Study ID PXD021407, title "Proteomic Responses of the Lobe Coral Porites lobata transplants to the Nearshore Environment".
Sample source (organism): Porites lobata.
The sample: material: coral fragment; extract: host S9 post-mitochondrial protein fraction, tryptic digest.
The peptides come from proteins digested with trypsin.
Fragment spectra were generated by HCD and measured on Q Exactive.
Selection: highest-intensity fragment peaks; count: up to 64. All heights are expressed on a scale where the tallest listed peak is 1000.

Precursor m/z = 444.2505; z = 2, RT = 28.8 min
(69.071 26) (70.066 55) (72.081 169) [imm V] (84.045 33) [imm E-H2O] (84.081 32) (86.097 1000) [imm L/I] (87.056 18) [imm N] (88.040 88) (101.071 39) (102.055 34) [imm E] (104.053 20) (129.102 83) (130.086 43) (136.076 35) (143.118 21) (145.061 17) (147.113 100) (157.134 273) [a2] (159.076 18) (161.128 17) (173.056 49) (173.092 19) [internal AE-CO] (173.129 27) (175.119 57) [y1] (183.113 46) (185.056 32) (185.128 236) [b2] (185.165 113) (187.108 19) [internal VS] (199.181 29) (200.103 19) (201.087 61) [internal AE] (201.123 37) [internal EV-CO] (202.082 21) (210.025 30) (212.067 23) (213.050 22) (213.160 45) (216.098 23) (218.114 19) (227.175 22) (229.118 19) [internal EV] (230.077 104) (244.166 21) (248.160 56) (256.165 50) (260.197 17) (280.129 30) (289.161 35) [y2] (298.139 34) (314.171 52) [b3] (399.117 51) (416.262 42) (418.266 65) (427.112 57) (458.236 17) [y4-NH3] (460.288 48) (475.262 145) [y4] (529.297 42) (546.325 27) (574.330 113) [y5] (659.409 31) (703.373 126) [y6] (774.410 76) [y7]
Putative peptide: IAEVSVNR
Estimated confidence: 0.99
Mods: none
Cleavages seen: 6 of 7
Organism: Porites lobata
Order not fixed by the main ion series: S5-V6